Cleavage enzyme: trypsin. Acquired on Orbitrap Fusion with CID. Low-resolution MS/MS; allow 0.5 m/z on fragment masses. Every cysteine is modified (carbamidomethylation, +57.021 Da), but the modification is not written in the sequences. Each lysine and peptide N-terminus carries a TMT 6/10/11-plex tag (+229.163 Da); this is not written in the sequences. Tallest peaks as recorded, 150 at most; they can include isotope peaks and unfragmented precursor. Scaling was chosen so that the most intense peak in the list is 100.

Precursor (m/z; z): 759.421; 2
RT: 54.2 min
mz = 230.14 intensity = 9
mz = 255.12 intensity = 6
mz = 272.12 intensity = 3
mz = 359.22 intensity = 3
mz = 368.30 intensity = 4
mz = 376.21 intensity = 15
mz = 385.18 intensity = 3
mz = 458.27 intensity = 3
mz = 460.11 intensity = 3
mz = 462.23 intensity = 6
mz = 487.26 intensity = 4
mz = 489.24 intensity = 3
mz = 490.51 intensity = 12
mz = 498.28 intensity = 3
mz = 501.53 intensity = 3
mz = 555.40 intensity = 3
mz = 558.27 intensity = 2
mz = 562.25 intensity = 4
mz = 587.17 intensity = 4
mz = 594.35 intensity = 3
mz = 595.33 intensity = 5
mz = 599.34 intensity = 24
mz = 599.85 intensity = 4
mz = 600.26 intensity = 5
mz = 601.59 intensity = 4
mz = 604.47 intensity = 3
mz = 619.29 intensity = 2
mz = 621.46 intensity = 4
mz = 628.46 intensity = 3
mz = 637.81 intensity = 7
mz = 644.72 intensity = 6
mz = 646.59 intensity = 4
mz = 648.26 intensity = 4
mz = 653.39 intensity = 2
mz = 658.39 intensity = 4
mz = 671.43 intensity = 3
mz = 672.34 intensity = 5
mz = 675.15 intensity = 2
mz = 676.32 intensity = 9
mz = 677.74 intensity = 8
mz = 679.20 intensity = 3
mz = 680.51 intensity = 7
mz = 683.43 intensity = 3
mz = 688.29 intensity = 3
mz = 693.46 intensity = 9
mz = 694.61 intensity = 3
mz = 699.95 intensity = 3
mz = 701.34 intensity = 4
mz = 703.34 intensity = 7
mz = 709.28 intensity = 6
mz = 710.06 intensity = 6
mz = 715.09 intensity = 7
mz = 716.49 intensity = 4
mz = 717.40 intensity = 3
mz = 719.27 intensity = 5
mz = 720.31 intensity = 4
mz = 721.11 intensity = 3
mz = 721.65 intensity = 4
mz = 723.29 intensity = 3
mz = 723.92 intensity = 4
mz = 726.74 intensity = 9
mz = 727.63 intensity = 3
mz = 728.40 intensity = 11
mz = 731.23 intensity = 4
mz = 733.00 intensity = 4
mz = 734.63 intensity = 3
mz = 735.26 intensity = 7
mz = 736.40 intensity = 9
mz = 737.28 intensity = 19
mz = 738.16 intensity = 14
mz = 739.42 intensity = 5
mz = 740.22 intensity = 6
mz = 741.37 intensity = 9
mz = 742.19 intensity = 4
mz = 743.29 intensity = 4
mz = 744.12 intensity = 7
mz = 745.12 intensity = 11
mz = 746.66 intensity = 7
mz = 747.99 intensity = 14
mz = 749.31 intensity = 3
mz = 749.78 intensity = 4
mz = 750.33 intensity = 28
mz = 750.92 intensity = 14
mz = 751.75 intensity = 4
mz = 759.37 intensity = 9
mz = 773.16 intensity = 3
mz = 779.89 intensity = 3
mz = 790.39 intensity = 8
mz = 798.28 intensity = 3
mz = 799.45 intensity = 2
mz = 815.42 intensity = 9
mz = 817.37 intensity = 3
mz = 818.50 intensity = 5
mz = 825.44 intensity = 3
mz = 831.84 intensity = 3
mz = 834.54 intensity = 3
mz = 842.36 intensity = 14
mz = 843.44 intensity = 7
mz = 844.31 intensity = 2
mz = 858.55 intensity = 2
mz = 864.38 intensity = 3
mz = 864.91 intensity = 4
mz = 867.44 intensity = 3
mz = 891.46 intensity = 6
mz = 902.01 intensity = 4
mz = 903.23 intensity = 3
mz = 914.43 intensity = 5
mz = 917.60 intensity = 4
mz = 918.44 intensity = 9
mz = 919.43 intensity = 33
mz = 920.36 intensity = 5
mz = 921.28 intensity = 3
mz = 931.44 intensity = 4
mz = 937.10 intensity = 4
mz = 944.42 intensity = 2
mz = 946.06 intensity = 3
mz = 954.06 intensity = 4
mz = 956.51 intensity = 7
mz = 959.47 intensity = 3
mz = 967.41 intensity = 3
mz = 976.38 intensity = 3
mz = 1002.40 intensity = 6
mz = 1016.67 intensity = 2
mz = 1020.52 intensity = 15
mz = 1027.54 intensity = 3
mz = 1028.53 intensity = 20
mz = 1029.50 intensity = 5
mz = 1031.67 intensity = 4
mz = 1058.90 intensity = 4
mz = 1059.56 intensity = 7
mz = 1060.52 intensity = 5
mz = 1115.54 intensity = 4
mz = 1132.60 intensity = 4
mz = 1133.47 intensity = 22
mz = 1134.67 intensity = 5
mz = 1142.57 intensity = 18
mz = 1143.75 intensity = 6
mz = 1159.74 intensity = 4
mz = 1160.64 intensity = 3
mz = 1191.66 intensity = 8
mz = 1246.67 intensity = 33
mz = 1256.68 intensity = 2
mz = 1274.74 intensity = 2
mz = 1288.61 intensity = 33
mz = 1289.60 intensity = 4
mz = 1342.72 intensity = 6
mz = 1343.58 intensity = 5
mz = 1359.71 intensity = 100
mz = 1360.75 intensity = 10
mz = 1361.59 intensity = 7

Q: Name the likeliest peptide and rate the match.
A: PYWNETILPR
Confidence in the match: 99%

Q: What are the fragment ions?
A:
m/z 255.12: y2-NH3
m/z 272.12: y2
m/z 385.18: y3
m/z 462.23: a2
m/z 498.28: y4
m/z 599.34: y5
m/z 658.39: b3-H2O
m/z 676.32: b3
m/z 728.40: y6
m/z 750.33: precursor-H2O 2+
m/z 790.39: b4
m/z 825.44: y7-NH3
m/z 842.36: y7
m/z 843.44: y7 M+1
m/z 919.43: b5
m/z 920.36: b5 M+1
m/z 1020.52: b6
m/z 1028.53: y8
m/z 1029.50: y8 M+1
m/z 1115.54: b7-H2O
m/z 1133.47: b7
m/z 1191.66: y9
m/z 1246.67: b8